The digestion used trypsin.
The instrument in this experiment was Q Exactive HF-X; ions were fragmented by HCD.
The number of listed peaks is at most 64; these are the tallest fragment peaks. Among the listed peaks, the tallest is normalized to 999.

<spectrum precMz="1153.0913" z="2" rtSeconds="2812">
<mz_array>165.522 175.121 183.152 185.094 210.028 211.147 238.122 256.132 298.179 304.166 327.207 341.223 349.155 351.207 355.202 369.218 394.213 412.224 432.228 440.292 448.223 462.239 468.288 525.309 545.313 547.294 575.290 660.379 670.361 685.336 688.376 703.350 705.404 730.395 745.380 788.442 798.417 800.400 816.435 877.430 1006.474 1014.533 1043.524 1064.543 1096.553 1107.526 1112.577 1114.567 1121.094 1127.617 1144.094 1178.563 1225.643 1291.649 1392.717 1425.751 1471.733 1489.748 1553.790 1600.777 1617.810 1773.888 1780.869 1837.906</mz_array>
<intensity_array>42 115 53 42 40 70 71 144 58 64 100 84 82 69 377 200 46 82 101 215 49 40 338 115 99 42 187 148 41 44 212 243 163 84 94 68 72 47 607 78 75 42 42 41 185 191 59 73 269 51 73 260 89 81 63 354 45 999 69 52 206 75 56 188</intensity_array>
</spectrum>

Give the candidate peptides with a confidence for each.
IPSAVGYQPTLATEM[+15.9949]GQLQER
Probability correct: 0.99

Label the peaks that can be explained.
175.121 is y1, 183.152 is a2, 185.094 is internal-PS, 211.147 is b2, 238.122 is internal-PSA-H2O, 256.132 is internal-PSA, 298.179 is b3, 304.166 is y2, 341.223 is a4, 349.155 is internal-GYQ, 351.207 is b4-H2O, 355.202 is internal-PSAV, 369.218 is b4, 412.224 is internal-PSAVG, 432.228 is y3, 440.292 is a5, 448.223 is internal-VGYQ, 468.288 is b5, 525.309 is b6, 545.313 is y4, 575.290 is internal-PSAVGY, 660.379 is a7, 670.361 is b7-H2O, 688.376 is b7, 730.395 is y6, 745.380 is y13++, 788.442 is a8, 798.417 is b8-H2O, 800.400 is y14-H2O++, 816.435 is b8, 877.430 is y7, 1006.474 is y8, 1014.533 is b10, 1043.524 is y9-CH4SO, 1096.553 is y20++, 1107.526 is y9, 1114.567 is y10-CH4SO, 1121.094 is precursor-CH4SO++, 1127.617 is b11, 1144.094 is precursor-H2O++, 1178.563 is y10, 1291.649 is y11, 1425.751 is y13-CH4SO, 1471.733 is y13-H2O, 1489.748 is y13, 1600.777 is y14-NH3, 1617.810 is y14, 1780.869 is y15, 1837.906 is y16

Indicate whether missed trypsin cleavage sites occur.
No site was missed.

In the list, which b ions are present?
b2, b3, b4, b5, b6, b7, b8, b10 and b11.

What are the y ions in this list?
y1, y2, y3, y4, y6, y7, y8, y9, y10, y11, y13, y14, y15, y16 and y20.

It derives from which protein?
ATP synthase subunit beta (atpD, A0AB35FWI9, Leuconostoc gelidum), residues 266 to 286 (shared; other genes: 1).